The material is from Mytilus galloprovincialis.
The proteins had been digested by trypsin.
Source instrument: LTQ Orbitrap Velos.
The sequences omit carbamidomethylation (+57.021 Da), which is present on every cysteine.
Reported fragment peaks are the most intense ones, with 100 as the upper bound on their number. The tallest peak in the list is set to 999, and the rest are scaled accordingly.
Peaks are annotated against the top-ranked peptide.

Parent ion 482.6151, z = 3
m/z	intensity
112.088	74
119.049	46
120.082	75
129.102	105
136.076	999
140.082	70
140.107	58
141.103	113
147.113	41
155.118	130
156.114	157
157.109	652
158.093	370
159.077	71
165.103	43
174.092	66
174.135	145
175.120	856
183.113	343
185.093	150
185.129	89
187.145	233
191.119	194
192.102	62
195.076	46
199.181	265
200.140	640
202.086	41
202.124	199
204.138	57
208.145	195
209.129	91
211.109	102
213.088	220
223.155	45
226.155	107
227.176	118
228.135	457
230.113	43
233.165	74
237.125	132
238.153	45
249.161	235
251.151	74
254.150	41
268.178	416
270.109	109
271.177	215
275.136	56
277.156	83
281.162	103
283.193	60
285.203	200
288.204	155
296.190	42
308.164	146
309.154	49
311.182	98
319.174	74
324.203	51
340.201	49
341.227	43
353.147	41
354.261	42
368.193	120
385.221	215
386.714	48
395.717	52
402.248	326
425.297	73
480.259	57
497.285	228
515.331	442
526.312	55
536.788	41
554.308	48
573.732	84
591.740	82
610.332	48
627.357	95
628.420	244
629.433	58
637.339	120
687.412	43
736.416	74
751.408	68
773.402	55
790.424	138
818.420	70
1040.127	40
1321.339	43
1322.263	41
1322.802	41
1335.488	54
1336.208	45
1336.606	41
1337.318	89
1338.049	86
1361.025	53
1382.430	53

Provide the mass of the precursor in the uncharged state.
Neutral mass = 3 × (m/z − 1.00728) = 1444.823 Da.

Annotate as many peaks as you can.
136.08 imm. Y; 175.12 y1; 157.11 y1-H2O; 515.33 y4; 268.18 b2-NH3; 158.09 y1-NH3; 402.25 y3; 628.42 y5; 497.29 b4; 271.18 y2-NH3; 385.22 y3-NH3; 285.20 b2; 288.20 y2; 790.42 a7; 637.34 b6-H2O; 270.11 PDG internal; 627.36 b11-H2O++; 112.09 imm. R-NH3; 319.17 b6-H2O++; 818.42 b7; 480.26 b4-NH3; 526.31 a5; 554.31 b5; 354.26 a3

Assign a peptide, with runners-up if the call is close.
RKPDGTYIINLR
Certainty: 99%

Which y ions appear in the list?
y1, y2, y3, y4 and y5.

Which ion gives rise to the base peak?
Assignment for m/z 136.076: imm. Y, i.e. the immonium ion of tyrosine.

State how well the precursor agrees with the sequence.
The calculated m/z is 482.6123, so the error is +5.8 ppm.

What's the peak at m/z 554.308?
Peak m/z 554.308 -> b5: the first 5 residues (RKPDG), charge 1+.